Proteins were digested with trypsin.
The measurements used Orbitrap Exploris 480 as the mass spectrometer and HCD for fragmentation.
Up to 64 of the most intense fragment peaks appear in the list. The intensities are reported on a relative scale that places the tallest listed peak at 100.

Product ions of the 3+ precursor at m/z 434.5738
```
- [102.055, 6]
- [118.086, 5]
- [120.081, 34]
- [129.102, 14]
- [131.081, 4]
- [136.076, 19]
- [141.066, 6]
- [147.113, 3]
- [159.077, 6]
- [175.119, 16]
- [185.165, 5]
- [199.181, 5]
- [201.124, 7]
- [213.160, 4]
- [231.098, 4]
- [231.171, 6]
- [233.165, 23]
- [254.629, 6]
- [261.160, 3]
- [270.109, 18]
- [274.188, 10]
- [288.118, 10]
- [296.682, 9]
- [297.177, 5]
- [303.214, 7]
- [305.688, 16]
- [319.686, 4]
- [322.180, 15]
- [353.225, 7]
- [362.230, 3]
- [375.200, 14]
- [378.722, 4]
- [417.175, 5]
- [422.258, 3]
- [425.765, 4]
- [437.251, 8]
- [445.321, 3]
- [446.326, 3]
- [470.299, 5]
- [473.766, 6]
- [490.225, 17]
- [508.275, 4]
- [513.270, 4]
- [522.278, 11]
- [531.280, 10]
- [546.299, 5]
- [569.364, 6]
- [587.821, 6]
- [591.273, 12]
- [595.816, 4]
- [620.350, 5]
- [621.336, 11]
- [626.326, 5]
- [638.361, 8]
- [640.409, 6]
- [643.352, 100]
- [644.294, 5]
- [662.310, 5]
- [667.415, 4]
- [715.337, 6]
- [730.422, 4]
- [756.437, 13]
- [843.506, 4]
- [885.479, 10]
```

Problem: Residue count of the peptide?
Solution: Residue count: 12.

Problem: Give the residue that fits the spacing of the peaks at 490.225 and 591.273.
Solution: The gap amounts to 101.048; the matching residue is threonine (T) at residue mass 101.048.

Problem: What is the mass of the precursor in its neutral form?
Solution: Neutral mass: 1300.700 Da; formula: (m/z − 1.00728) × 3.

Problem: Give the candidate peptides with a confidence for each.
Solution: DLKLVAATDAER (firm)

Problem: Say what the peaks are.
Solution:
175.12,y1
375.20,y3
490.23,y4
591.27,y5
662.31,y6
470.30,b4
569.36,b5
640.41,b6
644.29,y6-H2O
715.34,y7-H2O
201.12,a2
102.06,immonium E
Probably co-isolated: LFGTEIPNEKR [z=3] - b2 261.16, y2 303.21, y4 546.30, y5 643.35, y6 756.44, y7 885.48